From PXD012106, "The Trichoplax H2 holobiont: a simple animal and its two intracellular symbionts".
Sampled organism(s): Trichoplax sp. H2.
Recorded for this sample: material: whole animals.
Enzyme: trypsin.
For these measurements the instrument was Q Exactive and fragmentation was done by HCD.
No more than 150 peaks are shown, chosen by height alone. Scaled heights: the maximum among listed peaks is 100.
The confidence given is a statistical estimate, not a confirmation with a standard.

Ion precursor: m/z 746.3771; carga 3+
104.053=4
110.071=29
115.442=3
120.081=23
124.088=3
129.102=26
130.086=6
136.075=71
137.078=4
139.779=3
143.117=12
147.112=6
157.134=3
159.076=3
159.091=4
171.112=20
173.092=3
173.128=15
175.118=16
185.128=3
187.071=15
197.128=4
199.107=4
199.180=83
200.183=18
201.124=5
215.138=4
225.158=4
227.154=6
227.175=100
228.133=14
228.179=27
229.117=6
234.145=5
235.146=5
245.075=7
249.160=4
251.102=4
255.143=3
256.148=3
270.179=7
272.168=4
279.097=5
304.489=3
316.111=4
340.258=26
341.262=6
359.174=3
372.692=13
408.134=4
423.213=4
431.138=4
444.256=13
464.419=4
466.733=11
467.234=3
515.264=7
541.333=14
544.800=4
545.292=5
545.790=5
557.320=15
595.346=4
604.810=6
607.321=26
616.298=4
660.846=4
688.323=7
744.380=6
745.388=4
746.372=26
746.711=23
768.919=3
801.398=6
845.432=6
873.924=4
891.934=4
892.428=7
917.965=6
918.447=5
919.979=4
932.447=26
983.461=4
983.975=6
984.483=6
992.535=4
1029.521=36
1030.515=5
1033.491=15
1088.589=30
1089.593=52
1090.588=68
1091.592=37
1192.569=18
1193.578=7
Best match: SITRDDLLDYISTHYTAPR
Confidence: confident
PTMs: none
Molecular formula: C98H153N27O33
Theoretical neutral mass: 2236.1124 Da
Mass error: -1.3 ppm
Intensity explained: 29%
Bonds covered: 12 of 18
Protein match: Mitochondrial-processing peptidase subunit beta (TRIADDRAFT_63547, B3RIC4)
Location: 205-223
Annotation:
immonium Y: 136.075
b9: 1029.521
immonium H: 110.071
y5: 607.321
y8: 932.447
b10: 1192.569
y1: 175.118
a2: 173.128
y4: 444.256
y6^2: 372.692
y8^2: 466.733
b10 isotope: 1193.578
b9^2: 515.264
b6: 688.323
y10^2: 604.810
y6: 744.380
b7: 801.398
y7: 845.432
b9 isotope: 1030.515
b2: 201.124
y7^2: 423.213
immonium Y isotope: 137.078
y2: 272.168
y6 isotope: 745.388
y2-NH3: 255.143
y8^2 isotope: 467.234